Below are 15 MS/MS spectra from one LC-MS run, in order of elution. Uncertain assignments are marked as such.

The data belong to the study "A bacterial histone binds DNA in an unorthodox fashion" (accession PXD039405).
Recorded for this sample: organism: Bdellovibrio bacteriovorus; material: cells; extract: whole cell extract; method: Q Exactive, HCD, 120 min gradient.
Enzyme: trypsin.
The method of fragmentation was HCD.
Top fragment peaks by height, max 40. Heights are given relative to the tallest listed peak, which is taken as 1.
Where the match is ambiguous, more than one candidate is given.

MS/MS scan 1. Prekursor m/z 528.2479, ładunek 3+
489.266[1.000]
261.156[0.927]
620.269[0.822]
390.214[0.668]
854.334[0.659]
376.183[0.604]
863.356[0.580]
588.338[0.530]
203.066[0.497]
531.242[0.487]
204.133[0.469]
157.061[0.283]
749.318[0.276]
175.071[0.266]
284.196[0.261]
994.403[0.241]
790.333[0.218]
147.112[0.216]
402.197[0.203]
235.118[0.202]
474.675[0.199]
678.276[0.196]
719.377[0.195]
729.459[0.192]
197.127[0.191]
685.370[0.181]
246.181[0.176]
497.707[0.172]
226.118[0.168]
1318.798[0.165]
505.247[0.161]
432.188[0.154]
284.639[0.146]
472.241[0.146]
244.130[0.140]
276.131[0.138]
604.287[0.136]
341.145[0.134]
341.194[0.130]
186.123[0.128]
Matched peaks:
- 147.112: y(1) +K
- 261.156: y(2) +N
- 376.183: y(3) +D
- 489.266: y(4) +I
- 588.338: y(5) +V
- 719.377: y(6) +M
- 186.123: b(2) +KG
- 402.197: b(4) +TD
- 531.242: b(5) +E
- 678.276: b(6) +M(+15.99)
- 749.318: b(7) +A
- 863.356: b(8) +N
- 432.188: b(8)++
- 994.403: b(9) +M
- 497.707: b(9)++
- 244.130: y(2)-NH3
- 472.241: y(4)-NH3
ID: KGTDEM(+15.99)ANMVIDNK via the M+1 peak
Match probability: 0.99
Intensity explained: 49%; Bonds covered: 11 of 13; Neutral mass: 1581.722 Da (M+1 peak)

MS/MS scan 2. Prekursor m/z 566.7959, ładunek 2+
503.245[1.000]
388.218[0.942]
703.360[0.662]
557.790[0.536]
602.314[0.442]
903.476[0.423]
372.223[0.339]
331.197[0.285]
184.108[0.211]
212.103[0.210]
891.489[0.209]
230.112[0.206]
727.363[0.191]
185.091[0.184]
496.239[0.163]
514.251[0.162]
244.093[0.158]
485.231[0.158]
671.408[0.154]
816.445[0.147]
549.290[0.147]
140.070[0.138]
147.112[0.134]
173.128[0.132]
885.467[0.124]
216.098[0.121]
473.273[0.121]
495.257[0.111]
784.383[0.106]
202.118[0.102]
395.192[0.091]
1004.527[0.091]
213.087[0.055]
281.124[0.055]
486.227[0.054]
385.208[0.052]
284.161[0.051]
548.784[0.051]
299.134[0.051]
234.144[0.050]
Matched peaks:
- 147.112: y(1) +K
- 234.144: y(2) +S
- 331.197: y(3) +P
- 388.218: y(4) +G
- 503.245: y(5) +N(+0.98)
- 602.314: y(6) +V
- 703.360: y(7) +T
- 816.445: y(8) +L
- 903.476: y(9) +S
- 1004.527: y(10) +T
- 230.112: b(2) +QT
- 485.231: y(5)-H2O
- 885.467: y(9)-H2O
- 212.103: b(2)-H2O
- 213.087: b(2)-NH3
- 299.134: b(3)-H2O
- 514.251: b(5)-NH3
- 727.363: b(7)-H2O
- 784.383: b(8)-H2O
- 202.118: a(2)
- 557.790: parent-H2O++
- 185.091: int(PS)
ID: QTSLTVN(+0.98)GPSK
Match probability: 0.99
Intensity explained: 73%; Bonds covered: 10 of 10; Neutral mass: 1131.577 Da

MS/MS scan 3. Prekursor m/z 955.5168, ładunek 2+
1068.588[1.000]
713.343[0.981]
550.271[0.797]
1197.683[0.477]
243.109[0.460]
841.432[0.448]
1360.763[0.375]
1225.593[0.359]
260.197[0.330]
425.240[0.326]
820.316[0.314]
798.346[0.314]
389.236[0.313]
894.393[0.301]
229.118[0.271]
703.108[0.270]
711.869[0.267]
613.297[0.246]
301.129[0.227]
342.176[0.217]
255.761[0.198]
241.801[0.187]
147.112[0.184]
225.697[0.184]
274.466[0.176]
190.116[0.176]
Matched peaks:
- 147.112: y(1) +K
- 260.197: y(2) +I
- 389.236: y(3) +E
- 1068.588: y(10)
- 243.109: b(2) +NQ
- 342.176: b(3) +V
- 550.271: b(5) +AH
- 713.343: b(6) +Y
- 841.432: b(7) +K
- 1225.593: b(11)
- 613.297: b(11)++
- 229.118: int(VE)
- 301.129: int(HY)
- 425.240: int(PVVE)
ID: NQVAHYKPESAPVVEIK via the M+1 peak
Match probability: 0.99
Intensity explained: 66%; Bonds covered: 9 of 16; Neutral mass: 1909.019 Da (M+1 peak)

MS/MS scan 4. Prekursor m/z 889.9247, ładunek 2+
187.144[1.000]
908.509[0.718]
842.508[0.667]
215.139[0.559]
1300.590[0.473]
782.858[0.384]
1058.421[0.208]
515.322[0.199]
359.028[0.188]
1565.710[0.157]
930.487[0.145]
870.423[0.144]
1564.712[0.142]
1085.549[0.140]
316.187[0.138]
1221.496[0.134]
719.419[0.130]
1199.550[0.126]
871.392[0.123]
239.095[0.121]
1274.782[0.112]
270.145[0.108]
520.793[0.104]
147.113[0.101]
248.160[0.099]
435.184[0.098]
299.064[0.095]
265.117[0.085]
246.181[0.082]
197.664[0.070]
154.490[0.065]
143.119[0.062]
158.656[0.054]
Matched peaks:
- 147.113: y(1) +K
- 246.181: y(2) +V
- 515.322: y(5) +PTA
- 1199.550: y(13)
- 1300.590: y(14) +T
- 1564.712: y(16) +TY
- 782.858: y(16)++
- 215.139: b(2) +TI
- 316.187: b(3) +T
- 187.144: a(2)
- 265.117: int(TY)
- 270.145: int(PTA)
- 1565.710: y(16) 13C
ID: TITYTDSSGAASSPTAVK and a sodium ion in place of a proton (+21.982 Da), position not fixed by the fragments
Match probability: 0.40
Neutral mass: 1777.835 Da

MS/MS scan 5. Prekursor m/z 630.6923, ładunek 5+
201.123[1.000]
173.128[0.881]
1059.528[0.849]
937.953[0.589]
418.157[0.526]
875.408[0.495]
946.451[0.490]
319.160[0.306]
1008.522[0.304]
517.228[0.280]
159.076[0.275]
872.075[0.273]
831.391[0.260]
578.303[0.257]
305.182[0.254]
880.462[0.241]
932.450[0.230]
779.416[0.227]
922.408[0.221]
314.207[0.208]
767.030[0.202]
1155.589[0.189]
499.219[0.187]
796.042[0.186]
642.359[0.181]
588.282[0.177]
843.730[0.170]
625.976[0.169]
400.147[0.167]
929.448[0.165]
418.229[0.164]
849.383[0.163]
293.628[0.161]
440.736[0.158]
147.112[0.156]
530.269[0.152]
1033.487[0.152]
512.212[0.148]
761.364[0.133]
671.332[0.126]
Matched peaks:
- 147.112: y(1) +K
- 305.182: y(3) +GT
- 642.359: y(6) +SLH
- 779.416: y(7) +H
- 880.462: y(8) +T
- 440.736: y(8)++
- 1008.522: y(10) +GA
- 1155.589: y(11) +F
- 578.303: y(11)++
- 937.953: y(18)++
- 671.332: y(19)+++ +H
- 767.030: y(22)+++ +TDA
- 796.042: y(23)+++ +S
- 159.076: b(2) +TG
- 418.157: b(5) +GSD
- 517.228: b(6) +V
- 929.448: y(18)-NH3++
- 1033.487: y(20)-NH3++
- 400.147: b(5)-H2O
- 499.219: b(6)-H2O
- 173.128: int(SL-CO)
- 201.123: int(SL)
ID: TGGSDVSGTSTDAHPFTGTSEFGATHSLHGTK via the M+2 peak
Match probability: 0.90
Intensity explained: 58%; Bonds covered: 14 of 31; Neutral mass: 3148.425 Da (M+2 peak)

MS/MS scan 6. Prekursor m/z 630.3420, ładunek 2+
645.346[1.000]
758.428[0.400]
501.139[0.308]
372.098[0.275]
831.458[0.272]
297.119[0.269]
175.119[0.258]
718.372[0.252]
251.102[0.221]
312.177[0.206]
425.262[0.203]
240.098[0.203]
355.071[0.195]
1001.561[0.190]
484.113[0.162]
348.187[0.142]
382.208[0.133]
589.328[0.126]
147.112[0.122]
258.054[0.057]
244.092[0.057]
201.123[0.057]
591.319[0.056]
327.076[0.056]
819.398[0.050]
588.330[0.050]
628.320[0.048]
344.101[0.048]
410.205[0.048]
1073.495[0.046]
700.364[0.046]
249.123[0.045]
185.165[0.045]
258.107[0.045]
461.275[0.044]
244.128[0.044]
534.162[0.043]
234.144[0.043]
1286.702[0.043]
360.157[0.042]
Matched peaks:
- 147.112: y(1) +K
- 234.144: y(2) +S
- 348.187: y(3) +N
- 461.275: y(4) +I
- 589.328: y(5) +Q
- 718.372: y(6) +E
- 831.458: y(7) +L
- 1001.561: y(9) +GL
- 258.107: b(2) +EQ
- 700.364: y(6)-H2O
- 240.098: b(2)-H2O
- 297.119: b(3)-H2O
- 410.205: b(4)-H2O
ID: EQGLLEQINSK via the M+1 peak
Match probability: 0.90
Intensity explained: 30%; Bonds covered: 8 of 10; Neutral mass: 1258.669 Da (M+1 peak)

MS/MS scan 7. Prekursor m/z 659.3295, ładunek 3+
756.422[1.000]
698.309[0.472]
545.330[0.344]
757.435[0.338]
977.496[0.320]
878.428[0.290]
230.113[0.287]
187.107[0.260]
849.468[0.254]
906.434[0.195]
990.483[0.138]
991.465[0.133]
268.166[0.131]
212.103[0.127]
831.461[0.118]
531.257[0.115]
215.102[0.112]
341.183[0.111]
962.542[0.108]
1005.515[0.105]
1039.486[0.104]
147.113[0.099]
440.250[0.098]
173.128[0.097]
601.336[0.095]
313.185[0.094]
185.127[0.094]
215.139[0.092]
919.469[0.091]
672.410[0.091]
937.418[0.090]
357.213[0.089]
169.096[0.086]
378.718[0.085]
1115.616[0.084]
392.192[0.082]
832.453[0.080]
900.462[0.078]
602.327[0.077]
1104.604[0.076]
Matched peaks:
- 147.113: y(1) +K
- 545.330: y(5)
- 756.422: y(7) +PN
- 378.718: y(7)++
- 698.309: b(9)
ID: TPAGAAGGDLSGTYPNPTISK via the M+1 peak
Match probability: 0.60
Neutral mass: 1974.967 Da (M+1 peak)

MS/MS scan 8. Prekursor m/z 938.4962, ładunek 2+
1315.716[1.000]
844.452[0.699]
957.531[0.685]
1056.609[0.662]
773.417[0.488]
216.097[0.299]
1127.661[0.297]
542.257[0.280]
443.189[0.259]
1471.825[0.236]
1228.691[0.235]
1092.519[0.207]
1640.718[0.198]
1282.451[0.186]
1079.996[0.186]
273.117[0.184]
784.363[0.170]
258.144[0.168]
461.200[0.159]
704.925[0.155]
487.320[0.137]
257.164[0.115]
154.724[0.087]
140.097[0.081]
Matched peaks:
- 487.320: y(4)
- 773.417: y(7) +NGD
- 844.452: y(8) +A
- 957.531: y(9) +L
- 1056.609: y(10) +V
- 1127.661: y(11) +A
- 1228.691: y(12) +T
- 1315.716: y(13) +S
- 1471.825: y(15) +GV
- 461.200: b(5)
- 258.144: y(2)-NH3
- 443.189: b(5)-H2O
- 542.257: b(6)-H2O
- 216.097: int(TN)
- 273.117: int(NTG)
ID: STNTGVSTAVLANGDVLQK via the M+1 peak
Match probability: 0.99
Intensity explained: 81%; Bonds covered: 10 of 18; Neutral mass: 1874.978 Da (M+1 peak)

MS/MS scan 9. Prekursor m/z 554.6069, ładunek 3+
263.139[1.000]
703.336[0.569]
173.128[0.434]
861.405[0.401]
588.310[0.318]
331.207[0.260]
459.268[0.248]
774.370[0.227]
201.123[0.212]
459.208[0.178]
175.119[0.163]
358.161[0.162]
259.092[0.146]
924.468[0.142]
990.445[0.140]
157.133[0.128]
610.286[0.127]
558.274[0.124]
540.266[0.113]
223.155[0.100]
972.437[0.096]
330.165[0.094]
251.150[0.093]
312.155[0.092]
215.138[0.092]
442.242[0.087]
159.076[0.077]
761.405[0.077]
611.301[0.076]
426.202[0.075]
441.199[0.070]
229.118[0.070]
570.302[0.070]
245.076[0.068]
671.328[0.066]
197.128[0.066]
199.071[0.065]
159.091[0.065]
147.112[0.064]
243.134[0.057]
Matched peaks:
- 175.119: y(1) +R
- 331.207: y(3) +GV
- 459.268: y(4) +Q
- 588.310: y(5) +E
- 703.336: y(6) +D
- 774.370: y(7) +A
- 861.405: y(8) +S
- 990.445: y(9) +E
- 201.123: b(2) +TV
- 330.165: b(3) +E
- 459.208: b(4) +E
- 558.274: b(5) +V
- 442.242: y(4)-NH3
- 570.302: y(5)-H2O
- 972.437: y(9)-H2O
- 312.155: b(3)-H2O
- 441.199: b(4)-H2O
- 540.266: b(5)-H2O
- 173.128: a(2)
- 159.076: int(SA)
- 215.138: int(LE-CO)
- 229.118: int(VE)
- 243.134: int(LE)
- 245.076: int(DE)
- 259.092: int(EE)
- 358.161: int(VEE)
ID: TVEEVLESADEQGVR via the M+1 peak
Match probability: 0.99
Intensity explained: 68%; Bonds covered: 12 of 14; Neutral mass: 1660.799 Da (M+1 peak)

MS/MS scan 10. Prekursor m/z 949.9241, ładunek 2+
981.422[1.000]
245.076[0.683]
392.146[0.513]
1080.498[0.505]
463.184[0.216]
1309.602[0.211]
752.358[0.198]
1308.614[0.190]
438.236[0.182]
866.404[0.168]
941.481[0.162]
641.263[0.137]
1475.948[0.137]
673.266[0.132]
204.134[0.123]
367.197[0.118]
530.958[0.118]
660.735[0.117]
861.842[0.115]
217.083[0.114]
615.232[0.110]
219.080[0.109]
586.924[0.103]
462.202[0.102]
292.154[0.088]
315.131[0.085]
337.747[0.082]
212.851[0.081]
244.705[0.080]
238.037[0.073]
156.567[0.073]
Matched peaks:
- 204.134: y(2) +GK
- 367.197: y(3) +Y
- 438.236: y(4) +A
- 752.358: y(7) +NEA
- 866.404: y(8) +N
- 981.422: y(9) +N(+0.98)
- 1080.498: y(10) +V
- 1308.614: y(12) +DL
- 245.076: b(2) +DE
- 392.146: b(3) +F
- 463.184: b(4) +A
- 217.083: a(2)
- 315.131: int(AQD)
- 462.202: int(FAQD)
ID: DEFAQDLVN(+0.98)NNEAAYGK
Match probability: 0.90
Not ruled out: DEFAQDLVNN(+0.98)NEAAYGK, 0.05
The fragments leave the site open.
Intensity explained: 69%; Bonds covered: 11 of 16; Neutral mass: 1897.834 Da

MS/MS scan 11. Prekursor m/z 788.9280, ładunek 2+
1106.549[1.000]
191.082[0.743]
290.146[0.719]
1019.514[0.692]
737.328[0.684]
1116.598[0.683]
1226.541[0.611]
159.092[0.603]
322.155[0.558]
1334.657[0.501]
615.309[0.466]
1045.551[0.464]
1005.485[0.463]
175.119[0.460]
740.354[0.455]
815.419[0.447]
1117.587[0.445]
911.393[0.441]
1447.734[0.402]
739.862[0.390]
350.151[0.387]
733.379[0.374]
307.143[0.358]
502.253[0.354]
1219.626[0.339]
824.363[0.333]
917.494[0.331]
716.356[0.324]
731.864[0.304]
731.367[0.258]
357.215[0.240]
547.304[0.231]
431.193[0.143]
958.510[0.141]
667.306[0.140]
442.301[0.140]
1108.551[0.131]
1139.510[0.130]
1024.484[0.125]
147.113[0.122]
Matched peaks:
- 175.119: y(1) +R
- 290.146: y(2) +D
- 615.309: y(5) +PLD
- 716.356: y(6) +T
- 815.419: y(7) +V
- 1019.514: y(9) +GF
- 1106.549: y(10) +S
- 1219.626: y(11) +L
- 1334.657: y(12) +D
- 1447.734: y(13) +L
- 357.215: b(3) +KLD
ID: KLDLSGFVTPLDDR via the M+1 peak
Match probability: 0.99
Intensity explained: 35%; Bonds covered: 10 of 13; Neutral mass: 1575.841 Da (M+1 peak)

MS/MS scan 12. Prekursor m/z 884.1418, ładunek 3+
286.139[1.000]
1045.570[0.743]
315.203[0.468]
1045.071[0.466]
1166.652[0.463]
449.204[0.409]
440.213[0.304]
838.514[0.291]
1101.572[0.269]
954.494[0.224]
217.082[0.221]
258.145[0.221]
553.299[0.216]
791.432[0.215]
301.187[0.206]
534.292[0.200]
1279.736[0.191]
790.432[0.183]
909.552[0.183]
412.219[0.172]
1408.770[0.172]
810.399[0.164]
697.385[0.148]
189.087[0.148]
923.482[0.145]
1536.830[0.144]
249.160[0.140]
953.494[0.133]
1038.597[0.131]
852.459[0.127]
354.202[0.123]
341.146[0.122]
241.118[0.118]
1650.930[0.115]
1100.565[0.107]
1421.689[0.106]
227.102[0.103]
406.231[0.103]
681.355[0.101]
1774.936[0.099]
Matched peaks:
- 315.203: y(3) +PAK
- 838.514: y(7)
- 909.552: y(8) +A
- 1038.597: y(9) +E
- 1166.652: y(11) +GA
- 1279.736: y(12) +I
- 1408.770: y(13) +E
- 1536.830: y(14) +Q
- 1045.071: y(20)++
- 286.139: b(3) +DGI
- 449.204: b(4) +Y
- 258.145: a(3)
- 227.102: int(PE)
- 341.146: int(PEGG)
- 440.213: int(PEGGV)
- 553.299: int(PEGGVI)
- 1045.570: y(20)++ 13C
ID: DGIYLPEGGVIQEIGAEAPK(+57.02)QIPAK
Match probability: 0.35
Neutral mass: 2649.404 Da

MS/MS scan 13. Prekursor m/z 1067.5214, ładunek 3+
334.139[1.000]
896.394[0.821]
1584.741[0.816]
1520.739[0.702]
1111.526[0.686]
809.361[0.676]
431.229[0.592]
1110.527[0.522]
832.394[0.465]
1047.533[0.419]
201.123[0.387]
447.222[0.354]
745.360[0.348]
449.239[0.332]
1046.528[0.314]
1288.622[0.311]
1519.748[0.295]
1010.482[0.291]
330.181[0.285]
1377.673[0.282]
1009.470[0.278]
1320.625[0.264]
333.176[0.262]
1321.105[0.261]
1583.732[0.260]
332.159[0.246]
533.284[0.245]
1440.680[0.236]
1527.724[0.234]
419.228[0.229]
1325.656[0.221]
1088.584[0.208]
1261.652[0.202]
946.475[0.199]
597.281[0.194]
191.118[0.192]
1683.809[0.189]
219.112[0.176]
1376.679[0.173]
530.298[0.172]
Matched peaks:
- 333.176: y(3) +GEK
- 219.112: b(2) +AF
- 334.139: b(3) +D
- 447.222: b(4) +I
- 191.118: a(2)
- 419.228: a(4)
ID: AFDIINM(+15.99)DGTVVIGEGERDEAPMLYIGEK via the M+2 peak
Match probability: 0.30
Not ruled out: AFDIINMDGTVVIGEGERDEAPM(+15.99)LYIGEK via the M+2 peak, 0.25
The fragments leave the site open.
Neutral mass: 3199.542 Da (M+2 peak)

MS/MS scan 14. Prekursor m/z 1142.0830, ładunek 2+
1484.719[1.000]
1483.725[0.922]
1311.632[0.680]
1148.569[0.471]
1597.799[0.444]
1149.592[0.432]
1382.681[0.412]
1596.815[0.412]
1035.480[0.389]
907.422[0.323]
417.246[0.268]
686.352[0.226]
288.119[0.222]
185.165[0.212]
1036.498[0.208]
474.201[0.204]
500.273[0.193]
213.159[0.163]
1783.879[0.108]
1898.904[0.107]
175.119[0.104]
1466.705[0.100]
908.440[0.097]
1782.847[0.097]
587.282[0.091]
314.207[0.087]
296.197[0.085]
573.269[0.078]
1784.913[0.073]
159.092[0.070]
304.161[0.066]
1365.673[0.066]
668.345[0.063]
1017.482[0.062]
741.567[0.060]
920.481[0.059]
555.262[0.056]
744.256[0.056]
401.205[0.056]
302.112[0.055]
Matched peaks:
- 175.119: y(1) +R
- 304.161: y(2) +E
- 417.246: y(3) +L
- 907.422: y(7)
- 1035.480: y(8) +Q
- 1148.569: y(9) +L
- 1311.632: y(10) +Y
- 1382.681: y(11) +A
- 1483.725: y(12) +T
- 1596.815: y(13) +I
- 213.159: b(2) +VI
- 314.207: b(3) +T
- 500.273: b(5) +AD
- 686.352: b(6) +W
- 1017.482: y(8)-H2O
- 1466.705: y(12)-NH3
- 296.197: b(3)-H2O
- 668.345: b(6)-H2O
- 185.165: a(2)
- 288.119: int(TAD)
- 302.112: int(DW)
- 401.205: int(ITAD)
- 474.201: int(TADW)
- 159.092: imm W
- 1484.719: y(12) 13C
ID: VITADWITAYLQNFNDLER via the M+1 peak
Match probability: 0.99
Intensity explained: 77%; Bonds covered: 13 of 18; Neutral mass: 2282.151 Da (M+1 peak)

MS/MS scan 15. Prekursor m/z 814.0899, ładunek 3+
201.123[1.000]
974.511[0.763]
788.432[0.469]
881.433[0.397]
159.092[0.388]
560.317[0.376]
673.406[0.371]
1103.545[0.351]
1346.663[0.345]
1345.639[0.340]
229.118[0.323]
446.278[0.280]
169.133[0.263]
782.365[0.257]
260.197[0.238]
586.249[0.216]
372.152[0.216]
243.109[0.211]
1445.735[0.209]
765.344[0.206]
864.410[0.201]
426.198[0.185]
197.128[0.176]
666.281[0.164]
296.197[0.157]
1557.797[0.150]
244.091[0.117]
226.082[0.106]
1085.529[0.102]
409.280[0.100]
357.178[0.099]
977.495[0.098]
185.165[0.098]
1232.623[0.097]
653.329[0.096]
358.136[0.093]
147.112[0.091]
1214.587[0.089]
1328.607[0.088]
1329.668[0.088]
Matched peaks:
- 147.112: y(1) +K
- 260.197: y(2) +L
- 446.278: y(3) +W
- 560.317: y(4) +N
- 673.406: y(5) +L
- 788.432: y(6) +D
- 974.511: y(7) +W
- 1103.545: y(8) +E
- 1345.639: y(10) +NQ
- 1557.797: y(12) +LV
- 229.118: b(2) +DL
- 357.178: b(3) +Q
- 586.249: b(5) +DN
- 782.365: b(7) +PV
- 881.433: b(8) +V
- 1085.529: y(8)-H2O
- 1214.587: y(9)-NH3
- 1328.607: y(10)-NH3
- 666.281: b(6)-NH3
- 765.344: b(7)-NH3
- 864.410: b(8)-NH3
- 977.495: b(9)-NH3
- 201.123: a(2)
- 169.133: int(PV-CO)
- 197.128: int(PV)
- 243.109: int(NQ)
- 244.091: int(QD)
- 296.197: int(PVV)
- 358.136: int(QDN)
- 372.152: int(NQE)
- 409.280: int(PVVL)
- 426.198: int(DNPV)
- 159.092: imm W
ID: DLQDNPVVLVNQEWDLNWLK via the M+2 peak
Match probability: 0.90
Intensity explained: 89%; Bonds covered: 14 of 19; Neutral mass: 2439.248 Da (M+2 peak)